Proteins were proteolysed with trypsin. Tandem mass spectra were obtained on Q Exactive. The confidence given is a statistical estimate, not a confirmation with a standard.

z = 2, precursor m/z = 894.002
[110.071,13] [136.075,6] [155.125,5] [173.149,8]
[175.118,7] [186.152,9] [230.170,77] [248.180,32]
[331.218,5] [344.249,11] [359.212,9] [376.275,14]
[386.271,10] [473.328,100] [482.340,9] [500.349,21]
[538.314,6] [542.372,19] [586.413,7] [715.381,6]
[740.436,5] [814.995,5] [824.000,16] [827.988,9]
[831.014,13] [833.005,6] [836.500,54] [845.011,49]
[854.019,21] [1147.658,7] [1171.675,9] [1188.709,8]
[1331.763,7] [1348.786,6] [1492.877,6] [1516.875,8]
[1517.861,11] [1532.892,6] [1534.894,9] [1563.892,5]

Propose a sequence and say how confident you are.
[TMT6plex]-RRES[Phospho]LSYIPK[TMT6plex] - probable

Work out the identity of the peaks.
y1 376.275; y2 473.328; y3 586.413; y5 836.500; b1 386.271; b2 542.372; y8-H3PO4 1147.658; b4-H3PO4 740.436; parent-H3PO4++ 845.011; imm. Y 136.075; cleaved tag 230.170

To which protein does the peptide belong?
Pleckstrin homology domain-containing family G member 3 (PLEKHG3, A1L390), residues 738 to 747.

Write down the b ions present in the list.
b1 and b2.

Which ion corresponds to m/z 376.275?
That peak, m/z 376.275, is y1: the last residue (K), charge 1+.

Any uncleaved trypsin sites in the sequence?
The count is 2, after R1 and R2.